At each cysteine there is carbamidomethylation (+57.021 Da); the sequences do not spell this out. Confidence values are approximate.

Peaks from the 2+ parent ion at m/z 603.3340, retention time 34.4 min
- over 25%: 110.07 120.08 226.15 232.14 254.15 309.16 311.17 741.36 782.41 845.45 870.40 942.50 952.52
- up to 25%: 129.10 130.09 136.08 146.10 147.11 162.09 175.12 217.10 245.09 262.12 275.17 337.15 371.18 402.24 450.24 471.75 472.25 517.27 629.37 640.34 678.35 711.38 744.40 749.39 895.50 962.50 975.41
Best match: [Delta:H(2)C(2)]-NIGIAAHIDAGK
Conf.: 0.85
Next best: something else (confidence 0.15)
Mods: an acetaldehyde adduct on the N-terminus; Monoisotopic mass: 1204.6564 Da; Mass error: -2.5 ppm; Backbone bonds with an ion: 7 of 11; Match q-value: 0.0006; Taxon: Flavobacterium johnsoniae; Measured neutral mass: 1204.653 Da
Annotation: y(1) 147.11 | y(3) 275.17 | y(6) 640.34 | y(7) 711.38 | y(8) 782.41 | y(9) 895.50 | y(10) 952.52 | b(2) 254.15 | b(3) 311.17 | y(1)-H2O 129.10 | y(1)-NH3 130.09 | a(2) 226.15 | imm. H 110.07

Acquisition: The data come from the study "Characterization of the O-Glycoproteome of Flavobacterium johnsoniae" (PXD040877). Sample: Flavobacterium johnsoniae UW101. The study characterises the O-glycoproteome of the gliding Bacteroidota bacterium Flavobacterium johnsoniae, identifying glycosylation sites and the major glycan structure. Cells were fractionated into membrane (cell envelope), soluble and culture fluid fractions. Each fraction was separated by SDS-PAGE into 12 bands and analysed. Recorded for this sample: strain: UW101; extract: SDS-PAGE gel bands, trypsin digest. Protease for the digest: trypsin. Instrument = Orbitrap Fusion Lumos.